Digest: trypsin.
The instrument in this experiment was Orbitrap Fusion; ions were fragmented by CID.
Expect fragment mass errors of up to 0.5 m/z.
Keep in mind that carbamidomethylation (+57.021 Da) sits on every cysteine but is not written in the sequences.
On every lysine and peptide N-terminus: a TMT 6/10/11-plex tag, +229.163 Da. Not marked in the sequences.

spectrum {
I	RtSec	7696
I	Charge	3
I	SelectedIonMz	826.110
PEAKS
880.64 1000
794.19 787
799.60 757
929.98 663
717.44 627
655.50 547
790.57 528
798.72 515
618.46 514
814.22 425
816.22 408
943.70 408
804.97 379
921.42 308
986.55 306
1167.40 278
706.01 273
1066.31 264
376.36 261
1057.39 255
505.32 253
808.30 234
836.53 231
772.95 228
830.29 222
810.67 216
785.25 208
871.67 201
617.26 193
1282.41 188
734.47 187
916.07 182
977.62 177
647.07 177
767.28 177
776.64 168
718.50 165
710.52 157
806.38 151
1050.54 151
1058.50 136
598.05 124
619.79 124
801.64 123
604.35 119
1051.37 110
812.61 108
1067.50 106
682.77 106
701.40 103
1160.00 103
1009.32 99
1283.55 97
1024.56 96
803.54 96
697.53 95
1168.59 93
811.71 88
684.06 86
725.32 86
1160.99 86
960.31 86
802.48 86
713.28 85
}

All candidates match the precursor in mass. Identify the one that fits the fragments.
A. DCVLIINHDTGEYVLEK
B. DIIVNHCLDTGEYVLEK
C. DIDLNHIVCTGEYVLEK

Answer: A, DCVLIINHDTGEYVLEK.

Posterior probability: 0.99
Assignments: [(376.36, "y1+"), (505.32, "y2+ or b2+"), (598.05, "b8++"), (604.35, "b3+"), (618.46, "y3+"), (655.50, "b9++"), (706.01, "b10++"), (710.52, "y10++"), (717.44, "y4+ or b4+"), (734.47, "b11++"), (767.28, "y11++"), (798.72, "b12++"), (830.29, "b5+"), (871.67, "b13-H2O++ or y13-H2O++"), (929.98, "b14++"), (943.70, "b6+"), (977.62, "b15-H2O++ or y15-H2O++"), (986.55, "y15++ or b15++")]